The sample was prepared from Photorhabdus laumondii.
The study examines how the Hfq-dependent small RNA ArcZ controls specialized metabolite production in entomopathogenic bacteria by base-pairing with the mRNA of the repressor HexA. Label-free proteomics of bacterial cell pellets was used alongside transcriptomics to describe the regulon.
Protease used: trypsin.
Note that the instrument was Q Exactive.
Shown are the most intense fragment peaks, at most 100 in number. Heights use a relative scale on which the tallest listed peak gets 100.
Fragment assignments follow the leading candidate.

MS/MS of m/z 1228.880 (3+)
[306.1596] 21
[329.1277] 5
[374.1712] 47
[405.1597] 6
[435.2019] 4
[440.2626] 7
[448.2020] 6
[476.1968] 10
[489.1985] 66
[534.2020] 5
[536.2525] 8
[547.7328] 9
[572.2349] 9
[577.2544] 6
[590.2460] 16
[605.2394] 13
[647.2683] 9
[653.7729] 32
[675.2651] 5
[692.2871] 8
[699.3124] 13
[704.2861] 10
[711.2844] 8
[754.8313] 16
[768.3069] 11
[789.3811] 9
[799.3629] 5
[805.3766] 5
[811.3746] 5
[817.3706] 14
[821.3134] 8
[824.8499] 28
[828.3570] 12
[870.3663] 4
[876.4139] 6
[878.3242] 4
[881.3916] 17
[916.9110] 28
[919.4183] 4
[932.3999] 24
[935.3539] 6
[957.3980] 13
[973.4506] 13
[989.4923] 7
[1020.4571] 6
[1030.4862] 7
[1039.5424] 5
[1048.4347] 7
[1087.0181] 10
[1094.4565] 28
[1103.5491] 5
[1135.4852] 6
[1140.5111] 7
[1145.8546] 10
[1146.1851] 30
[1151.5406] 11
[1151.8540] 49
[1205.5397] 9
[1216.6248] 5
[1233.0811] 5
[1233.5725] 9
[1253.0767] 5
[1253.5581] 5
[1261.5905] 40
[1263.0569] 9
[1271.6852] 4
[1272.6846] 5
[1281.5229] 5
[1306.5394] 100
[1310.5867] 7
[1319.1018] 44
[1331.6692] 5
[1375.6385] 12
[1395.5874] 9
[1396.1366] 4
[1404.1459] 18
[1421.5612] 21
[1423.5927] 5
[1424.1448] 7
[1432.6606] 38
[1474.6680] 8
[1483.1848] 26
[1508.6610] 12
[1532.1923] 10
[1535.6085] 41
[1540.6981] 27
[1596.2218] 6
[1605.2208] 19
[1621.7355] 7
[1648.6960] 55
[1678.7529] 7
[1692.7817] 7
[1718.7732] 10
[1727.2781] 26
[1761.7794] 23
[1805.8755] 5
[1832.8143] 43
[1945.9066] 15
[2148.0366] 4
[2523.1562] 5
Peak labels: 306.16 y_2, 329.13 b_3, 374.17 int(PFE), 405.16 int(C[Carbamidomethyl]PF), 435.20 y_3, 448.20 a_4, 476.20 b_4, 489.20 int(PFED), 534.20 int(C[Carbamidomethyl]PFE), 536.25 y_4, 547.73 y_8²⁺, 590.25 int(PFEDT), 605.24 b_5, 647.27 int(PFEDTG), 653.77 y_10²⁺, 699.31 y_5, 711.28 y_11²⁺, 768.31 y_12²⁺, 821.31 b_7, 824.85 y_13²⁺, 828.36 y_6, 881.39 y_14²⁺, 916.91 y_15²⁺, 935.35 b_9, 957.40 y_7, 973.45 y_16²⁺, 1020.46 a_10, 1048.43 b_10, 1087.02 y_18²⁺, 1094.46 y_8, 1151.54 y_19²⁺, 1151.85 y_30³⁺, 1233.08 y_20²⁺, 1233.57 y_20²⁺ 13C, 1253.08 y_21-NH3²⁺, 1253.56 y_21-NH3²⁺ 13C, 1261.59 y_21²⁺, 1306.54 y_10, 1310.59 y_22-NH3²⁺, 1319.10 y_22²⁺, 1375.64 y_23²⁺, 1404.15 y_24²⁺, 1421.56 y_11, 1424.14 y_25-NH3²⁺, 1432.66 y_25²⁺, 1474.67 y_26-NH3²⁺, 1483.18 y_26²⁺, 1532.19 y_27-NH3²⁺, 1535.61 y_12, 1540.70 y_27²⁺, 1596.22 y_28-H2O²⁺, 1605.22 y_28²⁺, 1648.70 y_13, 1678.75 y_29²⁺, 1718.77 y_30-NH3²⁺, 1727.28 y_30²⁺, 1761.78 y_14, 1832.81 y_15, 1945.91 y_16
Suggested sequence: AC[Carbamidomethyl]PFEDTGGIDGYENLIAILNDPDHEEYTEMR (0.99)
Cleavages seen: 27 of 31; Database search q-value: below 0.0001; From protein: Plasmid pRiA4b ORF-3 family protein (GPY51_19685, A0A6L9JT62); Organism: Photorhabdus laumondii; Neutral mass: 3683.618 Da